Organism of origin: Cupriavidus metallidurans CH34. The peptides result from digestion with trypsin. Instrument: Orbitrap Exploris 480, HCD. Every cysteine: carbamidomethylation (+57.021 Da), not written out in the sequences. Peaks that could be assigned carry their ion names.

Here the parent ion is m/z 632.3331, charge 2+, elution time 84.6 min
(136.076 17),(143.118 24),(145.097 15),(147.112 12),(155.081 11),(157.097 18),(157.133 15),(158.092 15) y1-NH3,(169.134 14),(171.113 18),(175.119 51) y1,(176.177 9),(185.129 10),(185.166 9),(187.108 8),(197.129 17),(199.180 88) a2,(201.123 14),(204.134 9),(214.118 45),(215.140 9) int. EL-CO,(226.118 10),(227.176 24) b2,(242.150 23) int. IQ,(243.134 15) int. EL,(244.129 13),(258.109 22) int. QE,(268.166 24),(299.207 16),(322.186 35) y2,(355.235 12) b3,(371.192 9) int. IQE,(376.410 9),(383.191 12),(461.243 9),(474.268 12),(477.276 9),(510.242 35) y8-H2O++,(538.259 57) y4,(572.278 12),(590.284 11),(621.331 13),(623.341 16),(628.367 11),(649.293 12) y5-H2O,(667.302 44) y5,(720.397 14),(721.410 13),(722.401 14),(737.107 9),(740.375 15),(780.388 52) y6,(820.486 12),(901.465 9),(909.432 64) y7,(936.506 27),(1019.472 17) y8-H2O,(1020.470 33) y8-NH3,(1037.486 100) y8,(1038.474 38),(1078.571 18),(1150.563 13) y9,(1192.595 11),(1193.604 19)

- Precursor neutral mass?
  M = (m/z − 1.00728) × 2 = 1262.652 Da.

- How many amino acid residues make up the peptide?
  Peptide length = 10 residues.

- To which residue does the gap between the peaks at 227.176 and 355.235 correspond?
  A residue mass of 128.059, that of glutamine (Q), matches the observed gap of 128.059.

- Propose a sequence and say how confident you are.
  IIQELESEFR
Confidence: almost certain
Other contenders: none

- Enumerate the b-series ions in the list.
  b2 and b3.

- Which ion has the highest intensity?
  That peak, m/z 1037.486, is y8: the last 8 residues (QELESEFR), charge 1+.

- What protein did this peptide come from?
  Pyruvate dehydrogenase E1 component (aceE, Q1LP44), residues 281 to 290.

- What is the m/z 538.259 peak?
  It is y4 at m/z 538.259: the last 4 residues (SEFR), charge 1+.